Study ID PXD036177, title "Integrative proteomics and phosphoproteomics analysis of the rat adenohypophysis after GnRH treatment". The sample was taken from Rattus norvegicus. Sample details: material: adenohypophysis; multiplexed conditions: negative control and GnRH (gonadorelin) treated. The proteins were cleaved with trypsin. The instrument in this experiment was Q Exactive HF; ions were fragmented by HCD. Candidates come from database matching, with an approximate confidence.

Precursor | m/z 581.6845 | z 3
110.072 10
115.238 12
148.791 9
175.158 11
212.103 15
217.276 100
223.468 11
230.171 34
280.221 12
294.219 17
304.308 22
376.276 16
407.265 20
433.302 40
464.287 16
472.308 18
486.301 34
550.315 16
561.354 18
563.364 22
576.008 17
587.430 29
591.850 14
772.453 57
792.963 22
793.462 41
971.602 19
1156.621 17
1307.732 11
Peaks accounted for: y(1) +K(tmt) 376.276, y(2) +G 433.302, y(3) +Q 561.354, y(5) +PN 772.453, y(9) 1156.621, b(1) +(tmt)-K(tmt) 587.430, b(1)++ 294.219, b(3)++ +PE 407.265, b(5) +GT 971.602, b(5)++ 486.301, b(7)++ +PN 591.850, prec-NH3+++ 576.008, internal PN 212.103, tag ion 230.171
Leading candidate: (tmt)-K(tmt)PEGTPNQGK(tmt)
Match confidence: confident
Could also be: none close
Chemical formula: C68[13C]12H134N17[15N]3O22; Monoisotopic mass: 1742.0295 Da; Share of listed intensity explained: 51%; Backbone bonds with an ion: 6 of 9; Protein match: Ribosome-binding protein 1 (Rrbp1, F1M853); Species: Rattus norvegicus; Neutral mass: 1742.032 Da; Residues whose order the peaks leave open: P2-E3, G4-T5, P6-N7